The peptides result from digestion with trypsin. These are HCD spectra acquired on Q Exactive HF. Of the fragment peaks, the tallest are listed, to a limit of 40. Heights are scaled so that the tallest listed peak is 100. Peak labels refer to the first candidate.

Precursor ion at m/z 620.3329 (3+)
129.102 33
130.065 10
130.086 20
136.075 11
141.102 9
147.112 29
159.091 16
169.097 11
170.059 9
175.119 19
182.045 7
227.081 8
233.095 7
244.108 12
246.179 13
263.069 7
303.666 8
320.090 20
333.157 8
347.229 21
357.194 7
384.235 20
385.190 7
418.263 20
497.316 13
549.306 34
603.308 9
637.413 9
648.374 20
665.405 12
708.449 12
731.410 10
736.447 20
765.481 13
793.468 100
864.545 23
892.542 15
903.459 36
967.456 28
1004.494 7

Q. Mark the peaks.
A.
- y1+, 147.112
- y2+, 246.179
- y3+, 347.229
- y4+, 418.263
- y5+, 549.306
- y6+, 648.374
- y9+, 967.456
- b3+, 384.235
- b4+, 497.316
- b6+, 665.405
- b7+, 736.447
- b8+, 793.468
- b9+, 892.542
- y1-H2O+, 129.102
- y1-NH3+, 130.086
- y7-CH4SO+, 731.410
- y9-CH4SO+, 903.459
- a6+, 637.413
- a7+, 708.449
- a9+, 864.545
- internal PA-CO, 141.102
- internal PA, 169.097
- internal DM[Oxidation], 263.069
- internal GDM[Oxidation], 320.090

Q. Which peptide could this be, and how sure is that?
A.
* LNRLPAAGVGDM[Oxidation]VMATVK [firm]